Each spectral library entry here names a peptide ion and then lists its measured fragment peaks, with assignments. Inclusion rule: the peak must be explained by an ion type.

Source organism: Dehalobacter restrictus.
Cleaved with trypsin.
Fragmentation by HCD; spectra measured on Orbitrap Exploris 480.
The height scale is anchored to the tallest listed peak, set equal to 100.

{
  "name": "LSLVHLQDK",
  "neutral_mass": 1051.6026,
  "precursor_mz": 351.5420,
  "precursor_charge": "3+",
  "MZ": [110.071, 129.102, 130.086, 147.113, 173.128, 201.124, 262.141, 320.675, 370.209, 372.187, 373.171, 390.199, 437.250, 470.266, 494.236, 503.282, 532.324, 640.341, 739.409],
  "I": [13, 22, 9, 13, 36, 17, 6, 15, 9, 5, 4, 6, 3, 7, 5, 15, 100, 19, 14],
  "assignment": ["H immonium", "y1-H2O", "y1-NH3", "y1", "a2", "b2", "y2", "y5^2", "y6^2", "y3-H2O", "y3-NH3", "y3", "internal-SLVH", "y8^2", "internal-HLQD", "y4", "b5-H2O", "y5", "y6"]
}
Match probability: 0.99

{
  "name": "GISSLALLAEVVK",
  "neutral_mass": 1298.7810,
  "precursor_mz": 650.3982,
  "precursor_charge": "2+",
  "MZ": [129.102, 143.118, 147.113, 171.113, 240.134, 327.167, 474.289, 545.330, 658.418, 771.504, 842.534, 1129.681],
  "I": [16, 100, 16, 35, 15, 20, 14, 28, 32, 22, 69, 22],
  "assignment": ["y1-H2O", "a2", "y1", "b2", "b3-H2O", "b4-H2O", "y4", "y5", "y6", "y7", "y8", "y11"]
}
Match probability: 0.99

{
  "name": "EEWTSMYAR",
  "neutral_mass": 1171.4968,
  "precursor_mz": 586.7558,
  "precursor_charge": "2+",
  "MZ": [136.076, 158.092, 159.092, 171.076, 175.119, 189.087, 229.130, 231.098, 241.082, 246.156, 259.093, 260.140, 270.124, 288.135, 392.193, 409.219, 427.161, 449.201, 528.208, 540.259, 609.280, 627.291, 710.330, 728.339, 896.407, 914.418, 1025.442, 1043.458],
  "I": [7, 3, 100, 9, 17, 17, 5, 30, 14, 10, 15, 5, 3, 5, 7, 20, 7, 6, 3, 25, 2, 81, 4, 85, 4, 51, 2, 2],
  "assignment": ["Y immonium", "y1-NH3", "W immonium", "internal-TS-H2O", "y1", "internal-TS", "y2-NH3", "a2", "b2-H2O", "y2", "b2", "internal-WT-CO", "internal-WT-H2O", "internal-WT", "y3-NH3", "y3", "b3-H2O", "y7-NH3^2", "b4-H2O", "y4", "y5-H2O", "y5", "y6-H2O", "y6", "y7-H2O", "y7", "y8-H2O", "y8"]
}
Match probability: 0.99

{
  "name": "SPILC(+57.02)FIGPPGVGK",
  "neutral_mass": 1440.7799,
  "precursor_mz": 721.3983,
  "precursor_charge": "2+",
  "MZ": [120.081, 129.102, 130.086, 147.113, 155.082, 157.097, 183.149, 185.092, 186.124, 204.134, 211.144, 274.122, 280.166, 298.176, 303.203, 308.107, 324.228, 351.204, 360.225, 383.265, 393.249, 408.224, 411.260, 421.191, 457.277, 543.298, 554.329, 571.290, 611.351, 690.360, 718.360, 724.435, 871.504, 888.465, 1031.534, 1144.618, 1257.702],
  "I": [19, 16, 6, 10, 7, 33, 17, 48, 8, 25, 13, 8, 15, 62, 5, 5, 9, 8, 5, 10, 5, 19, 23, 11, 21, 5, 82, 10, 100, 7, 10, 32, 31, 5, 58, 41, 9],
  "assignment": ["F immonium", "y1-H2O", "y1-NH3", "y1", "internal-GP", "a2", "internal-PI-CO", "b2", "y2-H2O", "y2", "internal-PI", "internal-LC(+57.02)", "b3-H2O", "b3", "y3", "internal-C(+57.02)F", "internal-PIL", "internal-PPGV", "y4", "a4", "b4-H2O", "internal-PPGVG", "b4", "internal-LC(+57.02)F", "y5", "a5", "y6", "b5", "y7", "a6", "b6", "y8", "y9", "b8", "y10", "y11", "y12"]
}
Match probability: 0.99

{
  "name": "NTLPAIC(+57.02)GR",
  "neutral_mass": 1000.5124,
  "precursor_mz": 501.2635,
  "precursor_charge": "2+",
  "MZ": [112.087, 158.092, 175.119, 188.103, 198.087, 216.098, 311.172, 329.181, 337.176, 505.255, 576.292, 656.318, 673.344, 786.430],
  "I": [4, 5, 40, 10, 16, 19, 11, 6, 14, 5, 10, 4, 100, 10],
  "assignment": ["R-NH3 immonium", "y1-NH3", "y1", "a2", "b2-H2O", "b2", "b3-H2O", "b3", "y6^2", "y4", "y5", "y6-NH3", "y6", "y7"]
}
Match probability: 0.99